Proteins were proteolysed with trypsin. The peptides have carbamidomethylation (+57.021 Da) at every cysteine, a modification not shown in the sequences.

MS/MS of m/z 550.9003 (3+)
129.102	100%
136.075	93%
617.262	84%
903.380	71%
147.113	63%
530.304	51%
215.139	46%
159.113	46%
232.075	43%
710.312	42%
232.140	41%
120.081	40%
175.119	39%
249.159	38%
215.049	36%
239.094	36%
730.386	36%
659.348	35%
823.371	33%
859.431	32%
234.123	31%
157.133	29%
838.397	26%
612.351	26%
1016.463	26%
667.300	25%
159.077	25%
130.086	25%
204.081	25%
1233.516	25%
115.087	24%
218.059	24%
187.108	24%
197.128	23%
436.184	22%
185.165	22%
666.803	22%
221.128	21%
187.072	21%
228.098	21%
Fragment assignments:
y1 +K: 147.113
y3 +CE: 436.184
y7: 903.380
y8 +I: 1016.463
y10 +GC: 1233.516
y10++: 617.262
y11++ +V: 666.803
y12++ +S: 710.312
b2 +AC: 232.075
y1-H2O: 129.102
y1-NH3: 130.086
a2: 204.081
y11++ iso1: 667.300
Best hit: ACSVGCIGCHLCEK
Estimated confidence: 0.99
Mods: only the fixed ones | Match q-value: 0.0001 | Precursor neutral mass: 1649.679 Da | Residues the ladder does not order: A1-C2, G5-C6, G8-L11, C12-E13